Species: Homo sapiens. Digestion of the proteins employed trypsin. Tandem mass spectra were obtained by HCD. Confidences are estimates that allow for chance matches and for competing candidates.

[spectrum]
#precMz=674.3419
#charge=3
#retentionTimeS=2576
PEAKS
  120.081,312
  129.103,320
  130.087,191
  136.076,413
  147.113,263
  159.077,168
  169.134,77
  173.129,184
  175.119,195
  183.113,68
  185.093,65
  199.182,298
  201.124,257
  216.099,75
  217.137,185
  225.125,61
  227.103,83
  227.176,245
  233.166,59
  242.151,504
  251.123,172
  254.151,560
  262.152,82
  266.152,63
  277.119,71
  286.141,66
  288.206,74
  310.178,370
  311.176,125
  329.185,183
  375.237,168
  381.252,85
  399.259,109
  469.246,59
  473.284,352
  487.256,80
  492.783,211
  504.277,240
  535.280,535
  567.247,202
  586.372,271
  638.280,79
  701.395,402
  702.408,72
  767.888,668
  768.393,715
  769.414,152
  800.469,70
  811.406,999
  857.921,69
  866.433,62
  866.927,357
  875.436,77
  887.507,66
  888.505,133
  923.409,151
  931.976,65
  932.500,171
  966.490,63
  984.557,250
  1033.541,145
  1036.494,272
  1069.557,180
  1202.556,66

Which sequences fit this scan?
ASLQSPFEQTNWKELSR
How sure: 0.99
Other candidates: none

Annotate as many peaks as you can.
175.119 -> y1; 262.152 -> y2; 375.237 -> y3; 504.277 -> y4; 932.500 -> y7; 1033.541 -> y8; 767.888 -> y12++; 811.406 -> y13++; 875.436 -> y14++; 931.976 -> y15++; 159.077 -> b2; 487.256 -> b5; 866.433 -> y14-H2O++; 866.927 -> y14-NH3++; 966.490 -> y16-H2O++; 254.151 -> b3-H2O; 469.246 -> b5-H2O; 329.185 -> SLQ internal; 120.081 -> imm(F); 768.393 -> y12++ M+1

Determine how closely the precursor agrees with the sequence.
With a calculated m/z of 674.3411, the error comes to +1.2 ppm.

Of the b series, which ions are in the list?
b2 and b5.

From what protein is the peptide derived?
Mediator of RNA polymerase II transcription subunit 26 (MED26, O95402), residues 466 to 482.

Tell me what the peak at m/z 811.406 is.
m/z 811.406 is assigned as y13++, that is, the last 13 residues (SPFEQTNWKELSR), charge 2+.